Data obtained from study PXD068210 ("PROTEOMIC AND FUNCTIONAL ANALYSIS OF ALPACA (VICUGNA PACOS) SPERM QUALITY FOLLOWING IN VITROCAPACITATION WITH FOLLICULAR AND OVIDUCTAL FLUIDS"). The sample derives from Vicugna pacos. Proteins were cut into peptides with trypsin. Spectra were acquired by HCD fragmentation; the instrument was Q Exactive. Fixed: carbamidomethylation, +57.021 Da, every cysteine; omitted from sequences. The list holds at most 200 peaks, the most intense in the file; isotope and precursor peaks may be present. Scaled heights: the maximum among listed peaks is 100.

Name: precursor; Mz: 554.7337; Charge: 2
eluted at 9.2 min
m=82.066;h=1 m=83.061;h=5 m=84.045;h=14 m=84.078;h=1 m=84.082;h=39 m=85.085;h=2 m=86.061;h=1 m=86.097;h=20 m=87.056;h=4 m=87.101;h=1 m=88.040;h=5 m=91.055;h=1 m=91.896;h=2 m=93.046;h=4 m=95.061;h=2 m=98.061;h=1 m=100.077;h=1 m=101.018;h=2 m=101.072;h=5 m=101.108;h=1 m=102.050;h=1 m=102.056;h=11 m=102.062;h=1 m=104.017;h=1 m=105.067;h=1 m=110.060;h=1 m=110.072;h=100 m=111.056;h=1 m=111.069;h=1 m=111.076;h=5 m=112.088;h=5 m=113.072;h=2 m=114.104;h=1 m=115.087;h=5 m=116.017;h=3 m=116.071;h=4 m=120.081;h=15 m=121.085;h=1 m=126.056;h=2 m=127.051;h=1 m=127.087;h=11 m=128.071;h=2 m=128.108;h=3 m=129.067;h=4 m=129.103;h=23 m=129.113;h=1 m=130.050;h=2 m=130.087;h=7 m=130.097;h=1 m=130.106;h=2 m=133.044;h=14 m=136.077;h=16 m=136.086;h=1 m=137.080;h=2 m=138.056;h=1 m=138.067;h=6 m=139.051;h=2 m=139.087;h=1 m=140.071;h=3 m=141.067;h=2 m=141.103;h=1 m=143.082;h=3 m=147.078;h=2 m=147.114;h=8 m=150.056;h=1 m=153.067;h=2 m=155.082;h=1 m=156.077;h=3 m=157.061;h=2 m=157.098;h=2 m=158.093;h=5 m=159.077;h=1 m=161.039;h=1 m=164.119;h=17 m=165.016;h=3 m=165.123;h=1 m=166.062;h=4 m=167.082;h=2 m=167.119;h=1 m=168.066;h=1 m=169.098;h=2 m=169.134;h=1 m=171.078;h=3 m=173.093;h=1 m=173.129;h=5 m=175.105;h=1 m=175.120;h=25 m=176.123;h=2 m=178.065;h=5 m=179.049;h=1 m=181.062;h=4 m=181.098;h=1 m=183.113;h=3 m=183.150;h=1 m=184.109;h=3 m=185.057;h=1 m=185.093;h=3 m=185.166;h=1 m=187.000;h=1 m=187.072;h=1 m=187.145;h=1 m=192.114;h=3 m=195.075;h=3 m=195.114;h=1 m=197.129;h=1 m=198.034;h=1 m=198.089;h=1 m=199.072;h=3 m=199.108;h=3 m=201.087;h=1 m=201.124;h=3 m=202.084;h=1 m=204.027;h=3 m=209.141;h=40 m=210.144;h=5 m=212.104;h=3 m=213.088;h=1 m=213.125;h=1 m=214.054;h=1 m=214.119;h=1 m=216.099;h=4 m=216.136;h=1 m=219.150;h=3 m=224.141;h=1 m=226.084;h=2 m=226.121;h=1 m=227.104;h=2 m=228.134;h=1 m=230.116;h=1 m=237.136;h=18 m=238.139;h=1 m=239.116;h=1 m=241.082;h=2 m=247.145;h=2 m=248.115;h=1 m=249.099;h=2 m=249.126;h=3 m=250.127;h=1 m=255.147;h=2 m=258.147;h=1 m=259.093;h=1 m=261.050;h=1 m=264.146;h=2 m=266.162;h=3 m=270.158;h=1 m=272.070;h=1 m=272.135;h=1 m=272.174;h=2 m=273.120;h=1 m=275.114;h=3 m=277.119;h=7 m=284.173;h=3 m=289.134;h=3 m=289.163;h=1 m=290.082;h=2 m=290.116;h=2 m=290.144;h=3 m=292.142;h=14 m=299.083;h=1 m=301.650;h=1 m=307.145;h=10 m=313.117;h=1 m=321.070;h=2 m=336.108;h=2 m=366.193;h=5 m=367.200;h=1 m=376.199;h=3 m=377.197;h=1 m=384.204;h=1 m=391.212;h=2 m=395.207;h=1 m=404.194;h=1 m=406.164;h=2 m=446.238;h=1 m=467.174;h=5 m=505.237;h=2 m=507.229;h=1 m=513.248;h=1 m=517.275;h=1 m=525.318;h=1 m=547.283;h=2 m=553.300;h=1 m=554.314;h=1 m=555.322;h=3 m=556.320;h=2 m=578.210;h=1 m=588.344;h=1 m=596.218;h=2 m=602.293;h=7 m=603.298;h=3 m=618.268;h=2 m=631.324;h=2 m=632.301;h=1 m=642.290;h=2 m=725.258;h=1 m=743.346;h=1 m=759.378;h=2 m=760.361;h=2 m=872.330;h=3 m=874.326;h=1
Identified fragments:
* 147.114 = y1 +K
* 307.145 = y2 +C
* 467.174 = y3 +C
* 596.218 = y4 +E
* 725.258 = y5 +E
* 872.330 = y6 +F
* 237.136 = b2 +HV
* 384.204 = b3 +F
* 513.248 = b4 +E
* 642.290 = b5 +E
* 129.103 = y1-H2O
* 130.087 = y1-NH3
* 289.134 = y2-H2O
* 290.116 = y2-NH3
* 578.210 = y4-H2O
* 366.193 = b3-H2O
* 209.141 = a2
* 406.164 = int(FEE)
* 84.045 = imm E-H2O
* 84.082 = imm K-NH3
* 101.108 = imm K
* 102.056 = imm E
* 110.072 = imm H
* 120.081 = imm F
* 133.044 = imm C(cam)
* 85.085 = imm K-NH3 13C
* 111.076 = imm H 13C
* 121.085 = imm F 13C
* 210.144 = a2 13C
* 238.139 = b2 13C
First choice: HVFEECCK
Match probability: 0.98
Could also be: none in contention
Modifications: only the fixed ones
Formula: C46H69N13O15S2
Monoisotopic mass: 1107.4478 Da
Precursor mass error: +4.6 ppm
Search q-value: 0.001
Taxon: Vicugna pacos
Observed mass: 1107.453 Da
Order not fixed by the main ion series: H1-V2